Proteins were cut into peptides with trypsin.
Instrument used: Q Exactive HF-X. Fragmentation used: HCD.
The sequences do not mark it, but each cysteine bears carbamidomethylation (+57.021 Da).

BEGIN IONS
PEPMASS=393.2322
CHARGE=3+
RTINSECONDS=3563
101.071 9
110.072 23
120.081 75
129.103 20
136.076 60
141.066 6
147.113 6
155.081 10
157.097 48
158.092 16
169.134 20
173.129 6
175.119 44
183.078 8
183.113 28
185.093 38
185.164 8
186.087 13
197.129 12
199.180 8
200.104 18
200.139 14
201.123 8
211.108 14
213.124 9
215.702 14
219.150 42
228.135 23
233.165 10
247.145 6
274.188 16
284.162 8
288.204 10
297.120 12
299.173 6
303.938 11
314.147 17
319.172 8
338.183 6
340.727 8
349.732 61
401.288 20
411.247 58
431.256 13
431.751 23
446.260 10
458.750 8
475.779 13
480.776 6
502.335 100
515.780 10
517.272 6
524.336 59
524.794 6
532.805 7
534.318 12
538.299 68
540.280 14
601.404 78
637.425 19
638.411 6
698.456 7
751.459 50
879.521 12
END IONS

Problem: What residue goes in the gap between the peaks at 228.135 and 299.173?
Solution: It works out to 71.038, which fits alanine (A) (residue mass 71.037).

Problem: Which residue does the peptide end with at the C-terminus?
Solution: R, that is, arginine.

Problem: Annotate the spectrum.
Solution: 175.12: y1, 274.19: y2, 411.25: y3, 524.34: y4, 637.43: y5, 751.46: y6, 879.52: y7, 475.78: y8^2, 532.81: y9^2, 228.14: b2, 299.17: b3, 158.09: y1-17, 431.75: y7-17^2, 211.11: b2-17, 200.14: a2, 314.15: internal NAQ, 101.07: imm Q, 110.07: imm H

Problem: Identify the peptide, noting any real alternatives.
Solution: LNAQNIIHVR, 99%
Further peaks fit a co-eluting peptide: SPVTLLR [z=2] - 185.09: b2, 284.16: b3, 288.20: y2, 401.29: y3, 502.34: y4, 601.40: y5, 698.46: y6